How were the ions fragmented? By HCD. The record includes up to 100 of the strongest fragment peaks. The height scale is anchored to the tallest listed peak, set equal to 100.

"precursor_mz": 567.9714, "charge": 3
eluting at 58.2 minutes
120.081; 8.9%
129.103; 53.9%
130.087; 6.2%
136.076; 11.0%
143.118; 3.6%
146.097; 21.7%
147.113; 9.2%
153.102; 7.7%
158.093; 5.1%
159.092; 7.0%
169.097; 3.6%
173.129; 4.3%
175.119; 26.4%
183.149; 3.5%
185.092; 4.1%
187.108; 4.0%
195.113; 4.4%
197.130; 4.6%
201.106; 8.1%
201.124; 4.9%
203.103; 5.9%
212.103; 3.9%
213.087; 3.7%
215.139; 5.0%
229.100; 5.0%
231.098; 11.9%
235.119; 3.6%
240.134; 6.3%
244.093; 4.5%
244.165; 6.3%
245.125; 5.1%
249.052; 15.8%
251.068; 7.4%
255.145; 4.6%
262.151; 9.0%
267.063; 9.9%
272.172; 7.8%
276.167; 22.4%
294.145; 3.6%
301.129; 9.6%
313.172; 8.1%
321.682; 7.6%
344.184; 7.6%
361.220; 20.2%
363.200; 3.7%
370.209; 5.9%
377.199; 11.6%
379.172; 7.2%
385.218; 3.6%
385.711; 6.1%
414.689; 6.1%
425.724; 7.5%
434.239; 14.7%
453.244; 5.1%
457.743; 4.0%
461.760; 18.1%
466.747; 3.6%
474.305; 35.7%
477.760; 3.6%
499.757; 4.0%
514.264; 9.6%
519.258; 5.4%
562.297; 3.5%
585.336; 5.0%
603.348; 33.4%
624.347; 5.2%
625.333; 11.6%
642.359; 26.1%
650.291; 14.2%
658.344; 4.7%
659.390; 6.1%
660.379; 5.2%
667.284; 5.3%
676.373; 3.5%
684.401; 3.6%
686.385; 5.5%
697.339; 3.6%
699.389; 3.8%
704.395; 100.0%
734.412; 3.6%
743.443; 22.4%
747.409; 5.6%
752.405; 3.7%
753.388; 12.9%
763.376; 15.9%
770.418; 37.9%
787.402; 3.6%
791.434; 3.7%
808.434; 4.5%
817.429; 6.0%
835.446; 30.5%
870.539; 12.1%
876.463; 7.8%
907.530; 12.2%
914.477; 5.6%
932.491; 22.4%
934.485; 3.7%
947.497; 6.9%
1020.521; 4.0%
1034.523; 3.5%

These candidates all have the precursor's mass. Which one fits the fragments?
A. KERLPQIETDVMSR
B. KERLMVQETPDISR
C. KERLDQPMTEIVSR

KERLDQPMTEIVSR, listed as C. Matches (b and y ions) = 3 for A, 3 for B and 15 for C.

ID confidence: near certain
Peak assignments: 175.119 y1 | 262.151 y2 | 361.220 y3 | 474.305 y4 | 603.348 y5 | 704.395 y6 | 932.491 y8 | 466.747 y8++ | 787.402 y13++ | 642.359 b5 | 321.682 b5++ | 770.418 b6 | 385.711 b6++ | 434.239 b7++ | 499.757 b8++ | 158.093 y1-NH3 | 245.125 y2-NH3 | 585.336 y5-H2O | 686.385 y6-H2O | 344.184 y6-NH3++ | 817.429 y7-H2O | 914.477 y8-H2O | 457.743 y8-H2O++ | 240.134 b2-H2O | 624.347 b5-H2O | 625.333 b5-NH3 | 313.172 b5-NH3++ | 752.405 b6-H2O | 753.388 b6-NH3 | 377.199 b6-NH3++ | 425.724 b7-NH3++ | 562.297 p-NH3+++ | 169.097 internal VS-H2O | 187.108 internal VS | 201.106 internal PM-CO | 203.103 internal TE-CO | 213.087 internal TE-H2O | 229.100 internal PM | 231.098 internal TE | 244.093 internal DQ | 385.218 internal RLD | 514.264 internal ERLD